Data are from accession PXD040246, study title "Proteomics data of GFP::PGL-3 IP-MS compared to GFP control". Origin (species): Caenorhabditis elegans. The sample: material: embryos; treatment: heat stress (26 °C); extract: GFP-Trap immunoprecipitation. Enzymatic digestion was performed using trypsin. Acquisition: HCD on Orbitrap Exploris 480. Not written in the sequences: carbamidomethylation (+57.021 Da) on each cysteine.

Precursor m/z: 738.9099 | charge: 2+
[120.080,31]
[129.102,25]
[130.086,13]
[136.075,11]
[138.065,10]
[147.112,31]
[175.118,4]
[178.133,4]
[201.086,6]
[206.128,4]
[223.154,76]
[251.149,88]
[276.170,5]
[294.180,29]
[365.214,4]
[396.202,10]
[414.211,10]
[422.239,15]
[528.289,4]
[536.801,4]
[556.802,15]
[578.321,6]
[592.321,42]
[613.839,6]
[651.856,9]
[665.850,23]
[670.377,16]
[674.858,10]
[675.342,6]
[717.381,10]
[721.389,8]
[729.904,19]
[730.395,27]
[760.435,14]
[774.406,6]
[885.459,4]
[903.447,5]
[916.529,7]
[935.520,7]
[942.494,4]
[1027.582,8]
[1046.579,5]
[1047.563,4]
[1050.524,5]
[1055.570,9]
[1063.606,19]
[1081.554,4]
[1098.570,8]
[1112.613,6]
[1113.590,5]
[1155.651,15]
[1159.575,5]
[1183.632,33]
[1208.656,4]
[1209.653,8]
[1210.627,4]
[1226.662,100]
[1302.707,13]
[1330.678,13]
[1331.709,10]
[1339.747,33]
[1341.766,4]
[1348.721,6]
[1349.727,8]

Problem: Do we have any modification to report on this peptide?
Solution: Modifications to report: none.

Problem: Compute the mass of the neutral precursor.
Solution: Applying (m/z − 1.00728) × 2 yields 1475.805 Da.

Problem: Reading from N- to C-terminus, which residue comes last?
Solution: K, lysine.

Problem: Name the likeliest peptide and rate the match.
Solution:
#1 HLYFRPAGIGAFK - firm

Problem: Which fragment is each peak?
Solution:
120.080 immonium F
129.102 y1-H2O
130.086 y1-NH3
136.075 immonium Y
147.112 y1
223.154 a2
251.149 b2
276.170 y2-H2O
294.180 y2
365.214 y3
396.202 b3-H2O
414.211 b3
422.239 y4
528.289 b9^2
556.802 b10^2
592.321 b11^2
613.839 y11^2
665.850 b12^2
670.377 y12^2
717.381 b5
729.904 parent-H2O^2
730.395 parent-NH3^2
760.435 y8
885.459 b7
916.529 y9
942.494 b8
1027.582 a9
1046.579 y10-NH3
1055.570 b9
1063.606 y10
1112.613 b10
1183.632 b11
1209.653 y11-NH3
1226.662 y11
1339.747 y12

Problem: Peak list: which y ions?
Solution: y1, y2, y3, y4, y8, y9, y10, y11 and y12.

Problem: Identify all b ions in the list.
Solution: b2, b3, b5, b7, b8, b9, b10, b11 and b12.